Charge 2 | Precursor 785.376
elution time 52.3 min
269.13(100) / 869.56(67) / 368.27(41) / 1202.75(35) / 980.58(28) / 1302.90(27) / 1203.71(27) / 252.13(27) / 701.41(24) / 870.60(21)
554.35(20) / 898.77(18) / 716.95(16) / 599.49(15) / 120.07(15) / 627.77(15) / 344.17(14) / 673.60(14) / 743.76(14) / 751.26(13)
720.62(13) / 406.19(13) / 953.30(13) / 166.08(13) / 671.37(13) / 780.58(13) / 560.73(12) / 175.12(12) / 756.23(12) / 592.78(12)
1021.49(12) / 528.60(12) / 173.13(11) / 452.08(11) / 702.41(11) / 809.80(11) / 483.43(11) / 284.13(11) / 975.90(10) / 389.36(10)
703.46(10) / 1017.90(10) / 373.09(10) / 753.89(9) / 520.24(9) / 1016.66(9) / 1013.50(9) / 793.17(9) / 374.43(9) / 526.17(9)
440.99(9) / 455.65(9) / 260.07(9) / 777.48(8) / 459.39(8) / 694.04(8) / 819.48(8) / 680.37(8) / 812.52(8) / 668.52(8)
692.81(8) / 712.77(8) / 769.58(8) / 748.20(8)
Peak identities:
175.12 y1
869.56 y8
1016.66 y9
1202.75 y11
269.13 b2
368.27 b3
483.43 b4
554.35 b5
701.41 b6
668.52 y6-NH3
120.07 imm. F
702.41 b6 M+1
870.60 y8 M+1
1203.71 y11 M+1
Possible sequences:
1) MHVDAFPSNPIGER [0.90]
Modified residues: none; Formula: C68H104N20O21S; Monoisotopic mass: 1568.7406 Da; Measured neutral mass: 1568.737 Da

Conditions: Sample organism: Methylorubrum extorquens PA1. Experimental condition: strain: PA1; material: bacterial cells. Digested with trypsin. Mass spectrometer Orbitrap Fusion, fragmentation HCD. Fragment m/z values are accurate only to about 0.5.